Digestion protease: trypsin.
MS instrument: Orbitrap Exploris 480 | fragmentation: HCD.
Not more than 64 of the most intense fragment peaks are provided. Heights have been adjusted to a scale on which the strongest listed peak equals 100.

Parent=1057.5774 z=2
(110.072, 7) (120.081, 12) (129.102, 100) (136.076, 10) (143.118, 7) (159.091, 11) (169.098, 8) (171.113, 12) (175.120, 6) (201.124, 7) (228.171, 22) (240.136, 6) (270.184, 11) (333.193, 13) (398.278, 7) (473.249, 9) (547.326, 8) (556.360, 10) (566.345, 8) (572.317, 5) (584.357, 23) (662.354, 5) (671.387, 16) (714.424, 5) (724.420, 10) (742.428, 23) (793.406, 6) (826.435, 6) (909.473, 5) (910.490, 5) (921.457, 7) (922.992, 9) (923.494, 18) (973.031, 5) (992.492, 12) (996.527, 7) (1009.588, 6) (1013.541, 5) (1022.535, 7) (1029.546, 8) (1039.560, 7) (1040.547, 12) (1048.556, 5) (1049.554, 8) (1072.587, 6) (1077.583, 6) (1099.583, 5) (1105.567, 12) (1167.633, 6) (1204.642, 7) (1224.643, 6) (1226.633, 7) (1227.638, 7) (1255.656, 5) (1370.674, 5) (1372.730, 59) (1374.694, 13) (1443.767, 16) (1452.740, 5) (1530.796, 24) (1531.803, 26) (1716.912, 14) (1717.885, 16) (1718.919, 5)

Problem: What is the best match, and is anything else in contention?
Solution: GLVKWSAPAVLAQMDTLWK [firm]

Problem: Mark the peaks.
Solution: y1-H2O (129.102) | a2 (143.118) | immonium W (159.091) | internal AP (169.098) | b2 (171.113) | internal VK (228.171) | internal APA (240.136) | b3 (270.184) | y2 (333.193) | b4 (398.278) | internal KWSA (473.249) | y4 (547.326) | a5 (556.360) | b5-H2O (566.345) | b5 (584.357) | y5 (662.354) | b6 (671.387) | b7-H2O (724.420) | b7 (742.428) | y6 (793.406) | b16-NH3++ (826.435) | y7 (921.457) | y16++ (922.992) | y16++ M+1 (923.494) | y8 (992.492) | b10 (1009.588) | y9 (1105.567) | y10 (1204.642) | y12 (1372.730) | y13 (1443.767) | y14 (1530.796) | y14 M+1 (1531.803) | y15 (1716.912)

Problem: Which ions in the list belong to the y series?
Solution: y2, y4, y5, y6, y7, y8, y9, y10, y12, y13, y14, y15 and y16.

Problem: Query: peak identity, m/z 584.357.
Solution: m/z 584.357 is assigned as b5, that is, the first 5 residues (GLVKW), charge 1+.

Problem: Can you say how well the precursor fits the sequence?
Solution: By calculation the m/z is 1057.5770, which means an error of +0.4 ppm.

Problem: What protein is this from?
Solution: Tetratricopeptide TPR_2 repeat protein (Amuc_0544, B2UP12), residues 976 to 994.